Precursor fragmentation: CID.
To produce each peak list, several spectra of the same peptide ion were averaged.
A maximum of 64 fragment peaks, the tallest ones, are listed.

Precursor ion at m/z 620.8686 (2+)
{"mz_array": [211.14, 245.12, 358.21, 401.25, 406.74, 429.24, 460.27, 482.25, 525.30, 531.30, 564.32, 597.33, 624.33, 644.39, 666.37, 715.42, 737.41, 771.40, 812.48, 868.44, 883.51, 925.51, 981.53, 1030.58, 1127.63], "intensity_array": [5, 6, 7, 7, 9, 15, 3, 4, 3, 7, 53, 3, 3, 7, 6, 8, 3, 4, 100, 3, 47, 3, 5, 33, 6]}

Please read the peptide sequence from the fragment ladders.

Converting the precursor at m/z 620.8686 (2+) to neutral mass gives 1239.723 Da.

y series read C-terminus first; origin at water plus a proton (19.018):
y? 460.27: +441.25 = an open gap
y? 531.30: +71.03 = A
y? 644.39: +113.09 = L/I
y? 715.42: +71.03 = A
y? 812.48: +97.06 = P
y? 883.51: +71.03 = A
y? 1030.58: +147.07 = F
y? 1127.63: +97.05 = P
What is left from the last y ion to MH+: 113.10 = L/I

b series, N-terminal residue first, counted from a proton (1.007):
b2 211.14: +210.13 = maybe L/I + P; order not shown
b3 358.21: +147.07 = F
b4 429.24: +71.03 = A
b6 597.33: +168.09 = maybe A + P; order not shown
b? 981.53: +384.20 = an open gap
The whole peptide (MH+ - H2O) lies 241.19 above the last b ion, matching maybe K + L/I; order not shown

Joining the ladders at b 981.53 and y 460.27: 200.06 = maybe A + E, or C + P; order not shown

Combined: LPFAPALA[gap 200.06][gap 241.19]. These steps give only the mass of each gap. Read L as L or I.

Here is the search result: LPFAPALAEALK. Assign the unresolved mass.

200.06: EA, 200.080 by calculation
241.19: LK, 241.179 by calculation
Its calculated mass is 1239.723 Da, and the precursor gives 1239.723.

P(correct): 99%
Ions assigned: 460.27 y4, 531.30 y5, 644.39 y6, 715.42 y7, 812.48 y8, 406.74 y8^2+, 883.51 y9, 1030.58 y10, 1127.63 y11, 564.32 y11^2+, 211.14 b2, 358.21 b3, 429.24 b4, 597.33 b6, 981.53 b10, 401.25 a4, 245.12 int PF, 482.25 int PALAE